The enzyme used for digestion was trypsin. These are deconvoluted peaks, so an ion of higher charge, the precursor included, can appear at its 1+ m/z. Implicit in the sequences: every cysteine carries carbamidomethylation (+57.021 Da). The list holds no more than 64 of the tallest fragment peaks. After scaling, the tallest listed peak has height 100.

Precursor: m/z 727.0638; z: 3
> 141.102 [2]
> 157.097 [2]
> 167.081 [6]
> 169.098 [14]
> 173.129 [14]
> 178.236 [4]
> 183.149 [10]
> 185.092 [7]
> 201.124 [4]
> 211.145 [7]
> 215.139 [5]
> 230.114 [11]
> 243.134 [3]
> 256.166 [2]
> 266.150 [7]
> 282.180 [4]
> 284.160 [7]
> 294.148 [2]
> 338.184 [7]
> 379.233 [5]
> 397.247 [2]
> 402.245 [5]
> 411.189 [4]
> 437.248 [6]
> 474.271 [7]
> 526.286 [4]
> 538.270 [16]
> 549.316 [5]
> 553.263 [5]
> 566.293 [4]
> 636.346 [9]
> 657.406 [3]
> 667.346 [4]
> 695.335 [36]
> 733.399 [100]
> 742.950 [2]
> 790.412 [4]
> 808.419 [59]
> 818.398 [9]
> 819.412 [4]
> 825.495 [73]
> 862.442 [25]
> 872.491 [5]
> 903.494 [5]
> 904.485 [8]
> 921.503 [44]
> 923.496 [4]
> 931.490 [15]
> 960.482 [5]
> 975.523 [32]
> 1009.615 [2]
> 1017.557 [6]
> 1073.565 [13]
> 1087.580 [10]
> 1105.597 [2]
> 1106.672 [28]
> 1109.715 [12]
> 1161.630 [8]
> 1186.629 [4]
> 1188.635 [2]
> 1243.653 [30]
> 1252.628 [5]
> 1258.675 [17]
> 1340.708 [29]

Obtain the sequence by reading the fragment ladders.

Precursor neutral mass is 2178.170 Da (m/z 727.0638, charge state 3+).

y ladder, read from the C-terminal end, beginning with water plus a proton (19.018):
y 402.245: +383.227 = an open gap
y 549.316: +147.071 = F
y 636.346: +87.030 = S
y 733.399: +97.053 = P
y 862.442: +129.043 = E
y 975.523: +113.081 = L/I
y 1161.630: +186.107 = possibly S + V (order not shown)
y 1258.675: +97.045 = P
Gap from the last y ion to MH+: 920.50 = an open gap

Reading from the N-terminal end, the b series starts at a proton (1.007):
b2 201.124: +200.117 = possibly L/I + S, or T + V (order not shown)
b3 338.184: +137.060 = H
b4 437.248: +99.064 = V
b5 566.293: +129.045 = E
b6 695.335: +129.042 = E
b7 808.419: +113.084 = L/I
b8 921.503: +113.084 = L/I
b10 1105.597: +184.094 = possibly P + S (order not shown)

Joining the ladders at b 1105.597 and y 1161.630: 87.04 = S
Joining the ladders at b 1105.597 and y 975.523: 99.06 = V

The steps fix <200.117>HVEELLPSVLEPSF<383.227>, where a mass stands for residues that they leave open. L = Leu or Ile.

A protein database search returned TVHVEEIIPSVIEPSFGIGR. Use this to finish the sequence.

The gap of 200.117 is TV, calculated 200.116.
The gap of 383.227 is GIGR, calculated 383.228.
Total: 2178.168 Da calculated, 2178.170 Da from the precursor.

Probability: 0.99
Fragment matches: 733.399 y7; 808.419 b7; 921.503 b8; 695.335 b6; 975.523 y9; 862.442 y8; 1258.675 y12; 173.129 a2; 1087.580 b10-18; 183.149 int(IP-28); 636.346 y6; 1161.630 y11; 266.150 int(PSV-18); 284.160 int(PSV); 211.145 int(IP); 185.092 int(PS); 338.184 b3; 167.081 int(PS-18); 437.248 b4; 402.245 y4; 549.316 y5; 215.139 int(EI-28); 903.494 b8-18; 566.293 b5; 526.286 int(PSVIE); 201.124 b2; 667.346 a6; 790.412 b7-18; 243.134 int(EI); 157.097 int(PS-28); 397.247 int(IPSV); 1105.597 b10